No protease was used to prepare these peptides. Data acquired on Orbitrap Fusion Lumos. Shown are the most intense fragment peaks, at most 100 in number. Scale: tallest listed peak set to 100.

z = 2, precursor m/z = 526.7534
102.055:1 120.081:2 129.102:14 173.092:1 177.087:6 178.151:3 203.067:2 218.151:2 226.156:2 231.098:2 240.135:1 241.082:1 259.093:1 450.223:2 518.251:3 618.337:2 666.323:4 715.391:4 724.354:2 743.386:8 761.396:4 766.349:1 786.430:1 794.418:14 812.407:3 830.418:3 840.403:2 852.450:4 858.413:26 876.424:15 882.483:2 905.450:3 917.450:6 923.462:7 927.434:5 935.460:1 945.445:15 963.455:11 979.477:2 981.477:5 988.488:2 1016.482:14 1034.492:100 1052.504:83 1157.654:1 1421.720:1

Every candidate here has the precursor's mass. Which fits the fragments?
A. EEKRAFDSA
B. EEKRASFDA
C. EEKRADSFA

Best fit: A
Match counts for b and y ions: 8 for A, 5 for B and 5 for C.

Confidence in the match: 90%
Other contenders: EEKFRADTG (prob. 5%)
Annotation, assuming the first: 102.055 = a1 | 120.081 = imm(F) | 177.087 = y2 | 231.098 = a2 | 241.082 = b2-H2O | 259.093 = b2 | 666.323 = y6 | 743.386 = b6-H2O | 761.396 = b6 | 794.418 = y7 | 858.413 = b7-H2O | 876.424 = b7 | 905.450 = y8-H2O | 923.462 = y8 | 935.460 = a8 | 945.445 = b8-H2O | 963.455 = b8 | 1052.504 = precursor